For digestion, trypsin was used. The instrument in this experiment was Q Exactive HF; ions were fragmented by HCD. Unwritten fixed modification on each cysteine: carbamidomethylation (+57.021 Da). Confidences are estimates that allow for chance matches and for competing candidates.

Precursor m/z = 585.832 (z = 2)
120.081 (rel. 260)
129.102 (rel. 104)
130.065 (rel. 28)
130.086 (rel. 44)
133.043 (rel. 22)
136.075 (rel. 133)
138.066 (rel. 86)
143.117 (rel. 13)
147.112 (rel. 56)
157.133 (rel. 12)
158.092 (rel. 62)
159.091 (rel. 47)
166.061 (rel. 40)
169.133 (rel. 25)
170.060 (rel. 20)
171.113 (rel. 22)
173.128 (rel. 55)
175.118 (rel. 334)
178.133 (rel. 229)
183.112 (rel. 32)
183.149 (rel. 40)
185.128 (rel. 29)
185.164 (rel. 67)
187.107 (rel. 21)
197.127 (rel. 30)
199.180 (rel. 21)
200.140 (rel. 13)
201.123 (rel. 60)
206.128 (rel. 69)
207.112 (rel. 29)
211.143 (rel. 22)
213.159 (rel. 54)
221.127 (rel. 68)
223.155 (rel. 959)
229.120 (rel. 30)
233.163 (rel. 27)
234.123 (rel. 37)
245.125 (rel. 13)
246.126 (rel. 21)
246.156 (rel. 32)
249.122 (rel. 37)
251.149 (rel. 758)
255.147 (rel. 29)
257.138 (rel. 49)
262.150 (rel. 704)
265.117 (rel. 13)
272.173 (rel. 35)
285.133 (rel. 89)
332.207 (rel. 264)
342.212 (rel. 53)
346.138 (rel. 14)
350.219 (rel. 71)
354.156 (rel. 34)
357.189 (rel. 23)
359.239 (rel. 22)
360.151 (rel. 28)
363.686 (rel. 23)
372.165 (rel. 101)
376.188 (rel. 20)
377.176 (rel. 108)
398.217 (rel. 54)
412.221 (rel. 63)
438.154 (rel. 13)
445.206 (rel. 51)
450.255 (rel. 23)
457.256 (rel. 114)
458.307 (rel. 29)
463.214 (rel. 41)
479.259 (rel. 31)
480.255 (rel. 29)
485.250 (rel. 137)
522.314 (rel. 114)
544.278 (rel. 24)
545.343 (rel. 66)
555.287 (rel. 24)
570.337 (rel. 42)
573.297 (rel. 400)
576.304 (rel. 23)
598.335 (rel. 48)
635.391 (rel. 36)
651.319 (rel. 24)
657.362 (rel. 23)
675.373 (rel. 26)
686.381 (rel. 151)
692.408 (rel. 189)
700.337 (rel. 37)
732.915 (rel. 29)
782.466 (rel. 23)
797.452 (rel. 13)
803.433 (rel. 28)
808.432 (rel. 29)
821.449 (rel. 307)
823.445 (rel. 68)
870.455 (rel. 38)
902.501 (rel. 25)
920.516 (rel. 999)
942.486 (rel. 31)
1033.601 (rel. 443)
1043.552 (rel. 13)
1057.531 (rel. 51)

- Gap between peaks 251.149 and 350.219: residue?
  The spacing of 99.070 matches valine (V), whose residue mass is 99.068.

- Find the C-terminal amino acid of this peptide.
  R, arginine.

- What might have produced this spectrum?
    HLVEFSVLAR: 99%

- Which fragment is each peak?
  175.118 -> y1 | 246.156 -> y2 | 359.239 -> y3 | 458.307 -> y4 | 545.343 -> y5 | 692.408 -> y6 | 821.449 -> y7 | 920.516 -> y8 | 1033.601 -> y9 | 251.149 -> b2 | 350.219 -> b3 | 479.259 -> b4 | 158.092 -> y1-NH3 | 342.212 -> y3-NH3 | 803.433 -> y7-H2O | 902.501 -> y8-H2O | 332.207 -> b3-H2O | 223.155 -> a2 | 157.133 -> int LA-CO | 185.128 -> int LA | 185.164 -> int LV-CO | 187.107 -> int SV | 201.123 -> int VE-CO | 213.159 -> int LV | 229.120 -> int VE | 376.188 -> int VEF | 463.214 -> int VEFS | 120.081 -> immonium F

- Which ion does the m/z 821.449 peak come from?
  m/z 821.449 corresponds to y7, i.e. the last 7 residues (EFSVLAR), charge 1+.